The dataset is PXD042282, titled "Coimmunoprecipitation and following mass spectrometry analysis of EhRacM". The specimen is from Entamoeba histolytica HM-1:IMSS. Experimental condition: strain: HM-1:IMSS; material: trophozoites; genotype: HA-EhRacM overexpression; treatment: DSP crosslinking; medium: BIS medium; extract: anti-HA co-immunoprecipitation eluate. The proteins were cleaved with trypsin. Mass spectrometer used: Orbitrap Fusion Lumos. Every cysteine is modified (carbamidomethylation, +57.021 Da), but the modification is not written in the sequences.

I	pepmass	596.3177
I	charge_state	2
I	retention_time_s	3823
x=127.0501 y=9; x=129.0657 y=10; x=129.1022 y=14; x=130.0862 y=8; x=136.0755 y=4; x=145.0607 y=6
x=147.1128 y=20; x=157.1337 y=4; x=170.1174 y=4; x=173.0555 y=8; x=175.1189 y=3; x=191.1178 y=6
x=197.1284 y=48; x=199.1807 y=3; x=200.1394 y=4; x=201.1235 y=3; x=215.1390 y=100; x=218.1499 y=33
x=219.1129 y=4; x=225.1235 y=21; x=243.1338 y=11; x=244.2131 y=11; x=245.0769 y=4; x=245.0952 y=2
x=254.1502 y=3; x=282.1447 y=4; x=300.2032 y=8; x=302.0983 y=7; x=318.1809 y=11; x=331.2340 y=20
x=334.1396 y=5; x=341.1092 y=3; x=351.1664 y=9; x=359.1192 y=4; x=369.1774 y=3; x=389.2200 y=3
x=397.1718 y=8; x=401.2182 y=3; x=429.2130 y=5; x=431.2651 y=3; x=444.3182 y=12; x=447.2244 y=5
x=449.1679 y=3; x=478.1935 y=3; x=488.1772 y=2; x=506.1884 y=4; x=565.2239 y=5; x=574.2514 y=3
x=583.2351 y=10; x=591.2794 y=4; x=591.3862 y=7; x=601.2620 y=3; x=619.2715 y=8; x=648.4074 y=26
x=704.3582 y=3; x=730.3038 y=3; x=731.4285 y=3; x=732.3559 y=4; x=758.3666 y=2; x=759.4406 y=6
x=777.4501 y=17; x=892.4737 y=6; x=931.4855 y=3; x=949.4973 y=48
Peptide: EIGDEGFLIAK (prob. 99%)
Modified residues: none
Formula: C54H86N12O18
Monoisotopic mass: 1190.6183 Da
Mass error: +2.1 ppm
Share of listed intensity explained: 70%
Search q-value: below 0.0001
Source protein: Polyadenylate-binding protein, putative (EHI_198750, C4LWS1)
Location: 173-183
Organism: Entamoeba histolytica
Order not shown by the fragments: E1-I2
What each peak is: 129.1022 [y1-H2O] | 130.0862 [y1-NH3] | 145.0607 [internal GD-CO] | 147.1128 [y1] | 173.0555 [internal GD] | 200.1394 [y2-H2O] | 201.1235 [y2-NH3] | 215.1390 [a2] | 218.1499 [y2] | 225.1235 [b2-H2O] | 243.1338 [b2] | 245.0769 [internal DE] | 282.1447 [b3-H2O] | 302.0983 [internal GDE] | 318.1809 [internal GFL] | 331.2340 [y3] | 334.1396 [internal EGF] | 359.1192 [internal GDEG] | 397.1718 [b4-H2O] | 431.2651 [internal GFLI] | 444.3182 [y4] | 447.2244 [internal EGFL] | 449.1679 [internal DEGF] | 583.2351 [b6-H2O] | 591.3862 [y5] | 648.4074 [y6] | 730.3038 [b7-H2O] | 759.4406 [y7-H2O] | 777.4501 [y7] | 892.4737 [y8] | 931.4855 [y9-H2O] | 949.4973 [y9]